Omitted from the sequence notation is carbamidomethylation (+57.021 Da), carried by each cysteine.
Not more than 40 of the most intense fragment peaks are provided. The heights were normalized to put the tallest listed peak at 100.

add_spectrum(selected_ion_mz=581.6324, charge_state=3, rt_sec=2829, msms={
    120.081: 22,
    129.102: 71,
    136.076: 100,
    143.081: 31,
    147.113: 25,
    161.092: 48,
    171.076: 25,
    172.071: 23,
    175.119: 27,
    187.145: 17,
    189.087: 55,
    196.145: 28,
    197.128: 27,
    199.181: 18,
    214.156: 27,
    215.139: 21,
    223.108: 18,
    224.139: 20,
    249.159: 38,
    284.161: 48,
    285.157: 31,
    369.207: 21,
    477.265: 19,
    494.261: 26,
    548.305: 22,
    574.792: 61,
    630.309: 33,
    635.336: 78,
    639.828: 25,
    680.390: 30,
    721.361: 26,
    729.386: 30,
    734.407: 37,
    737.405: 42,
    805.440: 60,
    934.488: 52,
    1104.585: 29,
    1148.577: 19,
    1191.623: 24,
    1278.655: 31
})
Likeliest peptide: STIYSSGLEAVSASKDK [0.99]
Mods: none
Mass error: +1.1 ppm
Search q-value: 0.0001
Source protein: Actin-interacting protein 1 (DPMN_067176, A0A9D4BL51)
Residues: 336-352
Organism: Dreissena polymorpha
Precursor neutral mass: 1741.875 Da
Peaks accounted for: 136.076 [imm. Y]; 635.336 [y6]; 129.102 [y1-H2O]; 805.440 [y8]; 189.087 [b2]; 934.488 [y9]; 161.092 [a2]; 284.161 [b3-H2O]; 734.407 [y7]; 1278.655 [y13]; 1104.585 [y11]; 197.128 [int(TI-H2O)]; 721.361 [y14 2+]; 171.076 [b2-H2O]; 639.828 [y13 2+]; 147.113 [y1]; 1191.623 [y12]; 548.305 [y5]; 215.139 [int(TI)]; 477.265 [y4]; 187.145 [int(TI-CO)]

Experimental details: Sample source (organism): Dreissena polymorpha. Digestion was done with trypsin. Instrument for these spectra: Q Exactive HF.